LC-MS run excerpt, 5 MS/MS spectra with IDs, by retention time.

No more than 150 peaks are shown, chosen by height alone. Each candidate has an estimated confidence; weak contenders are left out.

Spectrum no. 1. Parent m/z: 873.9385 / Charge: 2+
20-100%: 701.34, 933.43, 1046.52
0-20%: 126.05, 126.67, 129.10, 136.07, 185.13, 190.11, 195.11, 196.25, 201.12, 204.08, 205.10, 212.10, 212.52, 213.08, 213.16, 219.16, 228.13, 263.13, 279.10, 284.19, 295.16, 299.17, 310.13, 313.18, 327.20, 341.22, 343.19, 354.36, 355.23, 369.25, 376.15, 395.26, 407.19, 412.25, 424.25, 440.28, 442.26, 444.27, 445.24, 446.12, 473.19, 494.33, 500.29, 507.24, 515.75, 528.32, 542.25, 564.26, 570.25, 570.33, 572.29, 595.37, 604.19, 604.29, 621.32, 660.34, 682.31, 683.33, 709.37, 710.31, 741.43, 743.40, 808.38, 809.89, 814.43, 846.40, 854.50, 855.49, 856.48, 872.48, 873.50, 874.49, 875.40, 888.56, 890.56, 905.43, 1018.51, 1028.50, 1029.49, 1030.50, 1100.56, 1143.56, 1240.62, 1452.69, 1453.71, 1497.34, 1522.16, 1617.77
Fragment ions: 1046.52 b9; 701.34 y6; 933.43 b8; 604.29 y5; 1143.56 b10; 407.19 int(PPPD); 1240.62 b11; 570.25 int(PPPDY); 1452.69 b13; 507.24 y4; 660.34 b12-18^2; 136.07 imm(Y); 572.29 b10^2; 295.16 y2; 195.11 int(PP); 808.38 b14^2; 1453.71 b13 M+1; 1028.50 b9-18; 814.43 y7; 683.33 y6-18; 376.15 int(PDY); 1029.49 b9-17; 213.08 int(PD); 310.13 int(PPD); 201.12 b2; 279.10 int(DY)
Likeliest peptide: LSADFRNEIPPPDYI (confidence 0.90)
Order not fixed by the main ion series: L1-S2, A3-E8, P12-D13

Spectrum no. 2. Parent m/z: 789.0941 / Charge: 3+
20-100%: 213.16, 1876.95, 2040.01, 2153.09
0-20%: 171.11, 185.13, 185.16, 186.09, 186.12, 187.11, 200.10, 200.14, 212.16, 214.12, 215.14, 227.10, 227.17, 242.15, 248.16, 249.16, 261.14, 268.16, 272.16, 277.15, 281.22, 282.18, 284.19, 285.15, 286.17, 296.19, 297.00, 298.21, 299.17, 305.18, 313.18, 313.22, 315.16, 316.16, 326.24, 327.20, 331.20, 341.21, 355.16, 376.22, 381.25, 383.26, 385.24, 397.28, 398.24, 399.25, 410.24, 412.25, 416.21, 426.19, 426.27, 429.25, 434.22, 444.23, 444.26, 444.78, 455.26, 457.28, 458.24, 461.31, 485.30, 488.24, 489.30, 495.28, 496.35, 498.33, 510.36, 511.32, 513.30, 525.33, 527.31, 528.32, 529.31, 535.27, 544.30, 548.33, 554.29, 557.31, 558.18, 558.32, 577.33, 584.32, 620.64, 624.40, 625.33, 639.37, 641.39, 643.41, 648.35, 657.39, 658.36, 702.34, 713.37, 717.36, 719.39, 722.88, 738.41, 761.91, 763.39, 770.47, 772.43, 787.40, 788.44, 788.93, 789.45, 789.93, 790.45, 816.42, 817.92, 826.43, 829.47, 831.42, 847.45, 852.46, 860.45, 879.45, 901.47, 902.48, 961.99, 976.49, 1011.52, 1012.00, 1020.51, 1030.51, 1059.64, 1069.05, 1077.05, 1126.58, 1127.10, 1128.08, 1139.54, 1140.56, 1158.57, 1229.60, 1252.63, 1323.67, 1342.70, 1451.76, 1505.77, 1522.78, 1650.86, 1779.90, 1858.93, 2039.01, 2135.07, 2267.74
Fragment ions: 1876.95 y17; 2153.09 y19; 2040.01 y18; 213.16 b2; 185.16 a2; 326.24 b3; 1858.93 y17-18; 1323.67 y12; 1126.58 y20^2; 535.27 y5; 648.35 y6; 305.18 y3; 249.16 int(LY-28); 1139.54 y10; 186.12 int(GK); 461.31 a4; 847.45 y8; 1252.63 y11; 976.49 y9; 554.29 int(PEQAK); 355.16 int(PEQ); 277.15 int(LY); 1650.86 y15; 1077.05 y19^2; 1020.51 y18^2; 1451.76 y13; 719.39 y7; 489.30 b4; 2135.07 y19-18; 376.22 int(VLY); 434.22 y4; 1779.90 y16; 416.21 y4-18; 185.13 int(AL); 1505.77 y14-17; 315.16 int(EGK); 426.19 int(PEQA); 1012.00 y18-17^2; 826.43 b7-17; 227.10 int(PE); 761.91 y14^2; 248.16 y2; 215.14 int(LT); 286.17 int(ALT); 313.18 int(QAL); 200.14 int(AK); 200.10 int(QA); 625.33 int(PEQAKA); 316.16 int(EGK) M+1; 268.16 int(ALT-18); 313.22 int(KAL)
Likeliest peptide: IVLYPEQAKALYEQALTEGKT (confidence 0.99)
Order not fixed by the main ion series: K20-T21

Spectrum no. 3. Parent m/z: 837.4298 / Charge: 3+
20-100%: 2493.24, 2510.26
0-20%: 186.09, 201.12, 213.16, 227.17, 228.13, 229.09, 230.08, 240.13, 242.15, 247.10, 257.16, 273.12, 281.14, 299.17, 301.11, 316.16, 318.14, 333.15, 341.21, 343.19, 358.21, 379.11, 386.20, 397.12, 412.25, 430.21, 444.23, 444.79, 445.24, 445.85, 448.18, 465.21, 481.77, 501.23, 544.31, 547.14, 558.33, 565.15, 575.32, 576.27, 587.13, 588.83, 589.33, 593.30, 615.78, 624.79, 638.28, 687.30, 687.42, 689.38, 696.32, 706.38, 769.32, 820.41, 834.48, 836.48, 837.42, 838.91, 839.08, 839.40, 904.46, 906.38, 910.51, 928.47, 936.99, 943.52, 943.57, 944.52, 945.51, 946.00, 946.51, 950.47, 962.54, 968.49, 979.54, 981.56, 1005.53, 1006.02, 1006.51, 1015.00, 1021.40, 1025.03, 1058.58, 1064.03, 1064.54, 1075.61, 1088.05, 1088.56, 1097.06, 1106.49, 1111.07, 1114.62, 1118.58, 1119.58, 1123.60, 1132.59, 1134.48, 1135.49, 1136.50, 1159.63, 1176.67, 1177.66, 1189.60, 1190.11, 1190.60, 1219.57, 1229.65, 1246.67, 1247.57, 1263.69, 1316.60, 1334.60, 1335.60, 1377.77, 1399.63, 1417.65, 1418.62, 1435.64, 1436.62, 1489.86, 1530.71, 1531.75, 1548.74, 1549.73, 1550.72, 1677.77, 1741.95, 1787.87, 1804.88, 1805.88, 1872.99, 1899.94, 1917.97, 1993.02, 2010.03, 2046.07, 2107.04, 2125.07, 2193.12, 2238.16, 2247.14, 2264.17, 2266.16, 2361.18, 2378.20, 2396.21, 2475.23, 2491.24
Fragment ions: 2510.26 prec; 1247.57 b11; 2264.17 b20; 1417.65 b13-18; 1021.40 b9; 2378.20 b21; 1917.97 b17; 2046.07 b18; 1263.69 y11; 1316.60 b12-18; 1334.60 b12; 2238.16 y19; 1530.71 b14-18; 945.51 y8-17; 962.54 y8; 706.38 y6; 834.48 y7; 2193.12 b19; 2125.07 y18; 1804.88 b16; 2361.18 b21-17; 1075.61 y9; 1741.95 y15; 247.10 y2; 1219.57 a11; 1435.64 b13; 1548.74 b14; 593.30 y5; 1872.99 y16; 273.12 b3; 1005.53 y17^2; 1993.02 y17-17; 1489.86 y13; 837.42 prec^3; 2107.04 y18-18; 1190.11 b21^2 M+1; 465.21 y4; 2010.03 y17; 1899.94 b17-18; 318.14 y3; 1176.67 y10; 2247.14 b20-17; 769.32 b7; 638.28 b6; 1246.67 y11-17; 906.38 b8; 230.08 y2-17; 936.99 y16^2; 928.47 y16-17^2; 501.23 b5; 1159.63 y10-17; 1189.60 b21^2; 386.20 b4; 1787.87 b16-17; 1805.88 b16 M+1; 1097.06 b19^2; 950.47 b17-18^2; 1111.07 y19-17^2; 1132.59 b20^2; 576.27 y5-17; 301.11 y3-17; 333.15 int(FAN); 588.83 y10^2; 229.09 y2-18; 448.18 y4-17; 343.19 int(TLQ); 1418.62 b13-17; 481.77 y8^2; 299.17 int(GQL); 946.51 y8-17 M+1
Likeliest peptide: SGQLDHMHDLLSTLQKLKFANN (confidence 0.99)
Order not fixed by the main ion series: S1-Q3

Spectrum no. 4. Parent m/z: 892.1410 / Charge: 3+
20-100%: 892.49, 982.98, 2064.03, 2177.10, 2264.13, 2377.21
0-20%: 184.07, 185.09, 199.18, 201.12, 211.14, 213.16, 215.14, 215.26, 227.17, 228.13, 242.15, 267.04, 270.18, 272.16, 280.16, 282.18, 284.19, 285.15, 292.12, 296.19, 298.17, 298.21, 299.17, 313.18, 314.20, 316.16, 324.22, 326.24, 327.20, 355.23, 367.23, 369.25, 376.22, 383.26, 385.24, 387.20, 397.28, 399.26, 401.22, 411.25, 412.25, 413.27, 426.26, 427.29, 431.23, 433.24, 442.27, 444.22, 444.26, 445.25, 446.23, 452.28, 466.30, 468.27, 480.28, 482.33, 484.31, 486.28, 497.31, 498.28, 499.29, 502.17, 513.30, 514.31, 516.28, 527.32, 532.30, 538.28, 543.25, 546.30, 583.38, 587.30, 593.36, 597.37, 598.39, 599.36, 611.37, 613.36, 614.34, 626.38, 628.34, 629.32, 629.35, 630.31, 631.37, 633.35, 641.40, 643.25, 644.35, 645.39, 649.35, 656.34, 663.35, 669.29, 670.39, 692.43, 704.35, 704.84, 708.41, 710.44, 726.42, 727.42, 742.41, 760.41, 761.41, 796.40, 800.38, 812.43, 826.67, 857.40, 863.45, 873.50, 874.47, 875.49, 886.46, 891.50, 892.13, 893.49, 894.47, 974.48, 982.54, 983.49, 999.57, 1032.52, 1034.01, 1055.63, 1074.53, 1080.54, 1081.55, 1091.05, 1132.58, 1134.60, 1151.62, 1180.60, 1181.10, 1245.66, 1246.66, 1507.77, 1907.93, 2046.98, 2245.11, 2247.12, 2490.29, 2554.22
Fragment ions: 2264.13 y19; 2064.03 y17; 2377.21 y20; 2177.10 y18; 982.98 y16^2; 2490.29 y21; 298.17 b3; 2247.12 y19-17; 1907.93 y15; 1032.52 y17^2; 411.25 b4; 383.26 a4; 1074.53 y8; 185.09 b2; 1181.10 y20-17^2 M+1; 593.36 b6-18; 710.44 b7; 974.48 y16-17^2; 2046.98 y17-17; 611.37 b6; 480.28 b5-18; 1080.54 y18-17^2; 892.13 prec^3; 1180.60 y20-17^2; 886.46 prec-17^3; 498.28 b5; 324.22 int(PLL); 228.13 int(VQ); 227.17 int(LL); 1245.66 y21^2; 213.16 int(LV); 314.20 int(LLS); 299.17 b3 M+1; 583.38 a6; 692.43 b7-18; 413.27 int(LSLV); 199.18 int(LL-28); 211.14 int(PL); 427.29 int(LLSL); 644.35 y5; 516.28 y4; 280.16 b3-18; 201.12 int(LS); 412.25 b4 M+1; 296.19 int(LLS-18); 499.29 b5 M+1; 270.18 a3; 1132.58 y19^2
Likeliest peptide: SPLLSLVGSNVRFTEPFWQRVQN (confidence 0.90)
Order not fixed by the main ion series: S1-P2, S9-E15, P16-W18, R20-N23

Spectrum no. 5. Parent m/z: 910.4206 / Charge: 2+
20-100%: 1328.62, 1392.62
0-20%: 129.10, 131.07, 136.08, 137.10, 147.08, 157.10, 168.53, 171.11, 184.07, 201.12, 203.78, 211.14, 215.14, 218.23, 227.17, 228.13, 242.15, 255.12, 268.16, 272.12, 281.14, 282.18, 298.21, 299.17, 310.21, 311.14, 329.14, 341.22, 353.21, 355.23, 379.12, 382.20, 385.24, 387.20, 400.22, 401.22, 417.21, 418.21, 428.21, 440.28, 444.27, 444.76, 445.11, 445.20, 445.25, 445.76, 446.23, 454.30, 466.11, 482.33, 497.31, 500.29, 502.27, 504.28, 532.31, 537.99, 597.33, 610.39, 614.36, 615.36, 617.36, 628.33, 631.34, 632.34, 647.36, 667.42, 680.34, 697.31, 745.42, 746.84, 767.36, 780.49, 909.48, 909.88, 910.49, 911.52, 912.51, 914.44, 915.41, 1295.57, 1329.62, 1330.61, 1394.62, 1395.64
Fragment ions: 1392.62 y11; 1328.62 y11-64; 329.14 b4; 400.22 a5; 680.34 y5; 428.21 b5; 129.10 a2; 1295.57 y10; 914.44 y7; 157.10 b2; 767.36 y6; 311.14 b4-18; 272.12 int(VGD); 401.22 a5 M+1; 1329.62 y11-64 M+1
Likeliest peptide: GVGDVPSM(+15.99)FFSPFRMM-(-0.98) (confidence 0.90)
Order not fixed by the main ion series: G1-V2, G3-D4, S7-F9, P12-M16

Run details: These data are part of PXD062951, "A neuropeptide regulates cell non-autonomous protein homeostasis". Biological source: Caenorhabditis elegans. The study asks how activating the endoplasmic reticulum unfolded protein response in glia signals to peripheral tissues in C. elegans, and which neuropeptides are involved. Endogenous neuropeptides were profiled in day 2 adult worms from different strains, with ten replicates per strain, alongside genetic screens that pointed to FLP-17. Experimental condition: material: whole worms (adult hermaphrodites); time: day 2 of adulthood; medium: liquid culture with E. coli OP50; extract: methanol/water/acetic acid peptide extract, delipidated, size-excluded, C18 desalted. Peptides analyzed as is, no protease digest. Instrument of acquisition: Q Exactive.